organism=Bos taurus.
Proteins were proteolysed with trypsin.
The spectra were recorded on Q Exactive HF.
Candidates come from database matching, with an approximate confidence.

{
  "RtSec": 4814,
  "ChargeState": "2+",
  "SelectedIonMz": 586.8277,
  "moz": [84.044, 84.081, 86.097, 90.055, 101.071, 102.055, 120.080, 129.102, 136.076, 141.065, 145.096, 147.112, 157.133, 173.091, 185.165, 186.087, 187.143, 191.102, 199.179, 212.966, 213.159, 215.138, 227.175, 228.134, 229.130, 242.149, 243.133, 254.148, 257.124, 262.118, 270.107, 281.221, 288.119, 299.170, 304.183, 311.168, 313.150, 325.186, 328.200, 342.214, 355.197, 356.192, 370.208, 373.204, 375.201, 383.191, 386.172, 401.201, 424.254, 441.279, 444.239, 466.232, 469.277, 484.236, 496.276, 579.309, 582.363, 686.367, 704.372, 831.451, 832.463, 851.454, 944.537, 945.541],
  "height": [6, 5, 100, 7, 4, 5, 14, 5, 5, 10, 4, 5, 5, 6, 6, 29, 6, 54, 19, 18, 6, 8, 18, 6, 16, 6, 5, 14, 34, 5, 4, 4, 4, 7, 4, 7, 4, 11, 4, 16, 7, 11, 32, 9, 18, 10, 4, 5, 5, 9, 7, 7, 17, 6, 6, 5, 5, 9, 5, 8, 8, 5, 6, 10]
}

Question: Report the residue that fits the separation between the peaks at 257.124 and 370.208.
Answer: A residue mass of 113.084, that of leucine or isoleucine (L/I), matches the observed gap of 113.084.

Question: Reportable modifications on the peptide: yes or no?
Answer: Negative.

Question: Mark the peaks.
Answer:
90.055 y1 +A
191.102 y2 +T
304.183 y3 +L
186.087 b3 +GGA
257.124 b4 +A
370.208 b5 +L
469.277 b6 +V
582.363 b7 +L
173.091 y2-H2O
686.367 y7-H2O
851.454 b10-H2O
229.130 a4
342.214 a5
441.279 a6
185.165 internal-LV-CO
187.143 internal-TL-CO
213.159 internal-LV
215.138 internal-TL
243.133 internal-LE
270.107 internal-EGT-H2O
288.119 internal-EGT
401.201 internal-LEGT
84.044 immonium E-H2O
86.097 immonium L/I
102.055 immonium E

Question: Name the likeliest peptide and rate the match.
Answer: {"GGAALVLEGTLTA": "secure, 99%"}

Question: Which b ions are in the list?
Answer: b3, b4, b5, b6 and b7.

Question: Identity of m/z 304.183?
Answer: Assignment for m/z 304.183: y3, i.e. the last 3 residues (LTA), charge 1+.